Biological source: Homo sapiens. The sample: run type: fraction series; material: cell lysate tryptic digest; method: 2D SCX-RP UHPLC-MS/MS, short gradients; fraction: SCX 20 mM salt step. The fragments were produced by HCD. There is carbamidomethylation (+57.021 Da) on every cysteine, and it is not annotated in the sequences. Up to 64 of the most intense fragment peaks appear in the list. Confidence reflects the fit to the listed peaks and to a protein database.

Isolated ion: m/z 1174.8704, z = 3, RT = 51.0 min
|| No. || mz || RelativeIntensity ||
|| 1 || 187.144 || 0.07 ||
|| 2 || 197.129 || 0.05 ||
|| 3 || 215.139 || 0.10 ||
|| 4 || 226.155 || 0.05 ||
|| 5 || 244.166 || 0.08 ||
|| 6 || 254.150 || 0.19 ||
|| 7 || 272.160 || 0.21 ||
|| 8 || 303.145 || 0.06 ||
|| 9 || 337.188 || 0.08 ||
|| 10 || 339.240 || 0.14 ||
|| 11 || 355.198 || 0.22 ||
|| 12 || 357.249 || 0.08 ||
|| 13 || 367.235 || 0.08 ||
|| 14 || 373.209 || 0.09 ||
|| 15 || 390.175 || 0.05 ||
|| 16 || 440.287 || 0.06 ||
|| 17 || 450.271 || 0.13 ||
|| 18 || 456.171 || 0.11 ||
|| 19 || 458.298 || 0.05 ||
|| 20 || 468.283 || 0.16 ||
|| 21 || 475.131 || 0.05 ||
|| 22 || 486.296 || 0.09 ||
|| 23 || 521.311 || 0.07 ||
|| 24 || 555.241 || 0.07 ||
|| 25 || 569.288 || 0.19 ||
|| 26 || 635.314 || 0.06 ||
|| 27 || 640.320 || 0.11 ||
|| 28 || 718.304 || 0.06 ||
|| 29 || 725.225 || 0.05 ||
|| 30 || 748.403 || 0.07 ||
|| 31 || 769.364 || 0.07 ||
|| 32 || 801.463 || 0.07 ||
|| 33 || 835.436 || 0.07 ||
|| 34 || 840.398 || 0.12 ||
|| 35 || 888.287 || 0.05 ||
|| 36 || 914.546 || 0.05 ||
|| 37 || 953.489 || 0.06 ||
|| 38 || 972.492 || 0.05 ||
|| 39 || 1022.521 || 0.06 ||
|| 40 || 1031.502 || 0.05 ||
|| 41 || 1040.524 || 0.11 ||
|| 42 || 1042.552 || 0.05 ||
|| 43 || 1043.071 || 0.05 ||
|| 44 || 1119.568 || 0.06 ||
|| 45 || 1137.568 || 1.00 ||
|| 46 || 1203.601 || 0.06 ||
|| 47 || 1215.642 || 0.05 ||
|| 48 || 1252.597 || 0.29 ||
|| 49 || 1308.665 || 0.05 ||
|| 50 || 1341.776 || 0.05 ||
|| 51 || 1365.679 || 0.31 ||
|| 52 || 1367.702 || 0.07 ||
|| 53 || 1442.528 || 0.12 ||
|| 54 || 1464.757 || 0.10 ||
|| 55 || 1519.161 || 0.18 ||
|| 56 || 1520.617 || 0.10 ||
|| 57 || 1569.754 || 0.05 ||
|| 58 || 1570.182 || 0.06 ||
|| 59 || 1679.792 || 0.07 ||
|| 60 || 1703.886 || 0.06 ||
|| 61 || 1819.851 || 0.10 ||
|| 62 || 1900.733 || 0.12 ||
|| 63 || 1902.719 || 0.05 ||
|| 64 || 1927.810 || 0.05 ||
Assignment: LGTITPDGADVYSYDEDDMVLDPSLAEHLSHF
Estimated confidence: 0.90
PTMs: none; Precursor mass error: +2.1 ppm; Intensity explained: 64%; Bond coverage: 15 of 31; Source protein: Ubiquitin carboxyl-terminal hydrolase 5 (USP5, P45974); Location: 248-279; Protein's organism: Homo sapiens; Precursor neutral mass: 3521.589 Da; Stretches of unproven order: L1-T3, I4-T5, P6-V11, S13-D18, P23-S24, H28-L29, H31-F32
Assigned peaks: TI-CO internal (187.144) | TI-H2O internal (197.129) | TI internal (215.139) | a3 (244.166) | b3-H2O (254.150) | b3 (272.160) | y2 (303.145) | b4-H2O (367.235) | GTIT internal (373.209) | y3 (390.175) | PDGAD internal (456.171) | a5 (458.298) | b5-H2O (468.283) | DEDD internal (475.131) | b5 (486.296) | PDGADV internal (555.241) | y10²⁺ (569.288) | PSLAEH internal (635.314) | y5 (640.320) | y6 (769.364) | y7 (840.398) | y8 (953.489) | b11-H2O (1022.521) | b11 (1040.524) | y10-H2O (1119.568) | y10 (1137.568) | b12 (1203.601) | y11 (1252.597) | y12 (1365.679) | y13 (1464.757) | y27²⁺ (1519.161) | b18 (1927.810)